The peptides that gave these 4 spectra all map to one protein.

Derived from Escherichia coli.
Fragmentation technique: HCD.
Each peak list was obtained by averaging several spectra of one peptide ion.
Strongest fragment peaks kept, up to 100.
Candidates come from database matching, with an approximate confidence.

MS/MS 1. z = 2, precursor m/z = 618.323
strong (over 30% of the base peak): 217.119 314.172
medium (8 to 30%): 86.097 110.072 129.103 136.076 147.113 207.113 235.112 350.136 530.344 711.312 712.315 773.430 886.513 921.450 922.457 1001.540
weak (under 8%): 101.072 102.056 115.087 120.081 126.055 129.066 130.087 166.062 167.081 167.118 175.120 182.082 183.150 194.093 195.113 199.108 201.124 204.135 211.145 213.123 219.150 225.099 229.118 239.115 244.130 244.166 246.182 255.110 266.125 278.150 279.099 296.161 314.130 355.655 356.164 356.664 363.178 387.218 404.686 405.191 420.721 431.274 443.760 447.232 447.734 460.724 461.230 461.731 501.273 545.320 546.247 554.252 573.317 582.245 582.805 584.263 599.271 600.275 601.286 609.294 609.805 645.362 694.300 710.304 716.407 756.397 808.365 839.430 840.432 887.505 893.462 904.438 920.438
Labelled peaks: y1 +K = 147.113, y3 +RQ = 431.274, y4 +V = 530.344, y6 +AD = 716.407, y7 +G = 773.430, y7^2 = 387.218, y8 +L = 886.513, y8^2 = 443.760, y9 +D = 1001.540, y9^2 = 501.273, y10^2 +Y = 582.805, b2 +AY = 235.112, b3 +D = 350.136, y1-18 = 129.103, y1-17 = 130.087, y7-17 = 756.397, a2 = 207.113, precursor-17^2 = 609.805, int. GA = 129.066, int. DL-28 = 201.124, int. DL = 229.118, int. YD = 279.099, immonium L/I = 86.097, immonium Q = 101.072, immonium Y = 136.076, y8+i = 887.505
Proposed peptides:
1. AYDLGADVRQK (0.99)

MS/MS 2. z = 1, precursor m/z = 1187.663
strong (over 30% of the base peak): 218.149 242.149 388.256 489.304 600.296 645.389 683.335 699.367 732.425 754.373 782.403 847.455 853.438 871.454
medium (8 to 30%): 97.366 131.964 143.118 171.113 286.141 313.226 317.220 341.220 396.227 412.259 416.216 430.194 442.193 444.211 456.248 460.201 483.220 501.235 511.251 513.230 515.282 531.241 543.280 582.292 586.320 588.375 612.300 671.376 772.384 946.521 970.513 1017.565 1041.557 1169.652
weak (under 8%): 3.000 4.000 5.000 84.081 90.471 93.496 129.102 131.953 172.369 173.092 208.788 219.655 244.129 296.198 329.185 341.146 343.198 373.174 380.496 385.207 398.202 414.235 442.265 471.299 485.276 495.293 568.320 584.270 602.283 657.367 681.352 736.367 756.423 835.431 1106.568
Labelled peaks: y2 +AK = 218.149, y3 +V = 317.220, y4 +A = 388.256, y5 +T = 489.304, y6 +V = 588.375, y7 +G = 645.389, y8 +S = 732.425, y9 +D = 847.455, y10 +V = 946.521, y11 +A = 1017.565, b2 +AV = 171.113, b3 +A = 242.149, b4 +V = 341.220, b5 +D = 456.248, b6 +S = 543.280, b7 +G = 600.296, b8 +V = 699.367, b10 +TA = 871.454, b11 +V = 970.513, b12 +A = 1041.557, y1-18 = 129.102, b7-18 = 582.292, b8-18 = 681.352, b9-18 = 782.403, b10-18 = 853.438, a2 = 143.118, a4 = 313.226, a6 = 515.282, a8 = 671.376, precursor-18 = 1169.652, int. TA = 173.092, int. SGV = 244.129, int. AVD = 286.141, int. GVTA = 329.185, int. TAVA = 343.198, int. AVDS = 373.174, int. VAVD = 385.207, immonium K-17 = 84.081
Proposed peptides:
1. AVAVDSGVTAVAK (0.99)

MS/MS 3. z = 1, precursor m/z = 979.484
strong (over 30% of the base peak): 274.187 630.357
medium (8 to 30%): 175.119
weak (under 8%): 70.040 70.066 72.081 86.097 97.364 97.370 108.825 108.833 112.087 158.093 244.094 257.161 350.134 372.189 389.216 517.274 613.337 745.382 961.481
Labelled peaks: y1 +R = 175.119, y2 +V = 274.187, y3 +D = 389.216, y5 +GA = 517.274, y6 +L = 630.357, y7 +D = 745.382, b3 +AYD = 350.134, precursor-18 = 961.481, int. GAD = 244.094, immonium V = 72.081, immonium L/I = 86.097, immonium R-17 = 112.087
Proposed peptides:
1. AYDLGADVR (0.99)

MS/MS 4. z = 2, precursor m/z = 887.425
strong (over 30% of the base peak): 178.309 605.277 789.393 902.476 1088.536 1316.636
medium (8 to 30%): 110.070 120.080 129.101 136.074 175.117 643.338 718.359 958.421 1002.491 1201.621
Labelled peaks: y1 +R = 175.117, y5 = 605.277, y6 +L = 718.359, y7 +A = 789.393, y8 +L = 902.476, y10 +GE = 1088.536, y11 +L = 1201.621, y12 +D = 1316.636
Proposed peptides:
1. DGPSTDLGELALGQNMR (0.99)

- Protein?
  DNA-directed RNA polymerase subunit beta (rpoB, P0A8V2).

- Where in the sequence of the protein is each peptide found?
  AVAVDSGVTAVAK (707-719), DGPSTDLGELALGQNMR (785-801), AYDLGADVR (1148-1156), AYDLGADVRQK (1148-1158).

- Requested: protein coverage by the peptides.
  Of 1342 residues, they cover 41 (3%).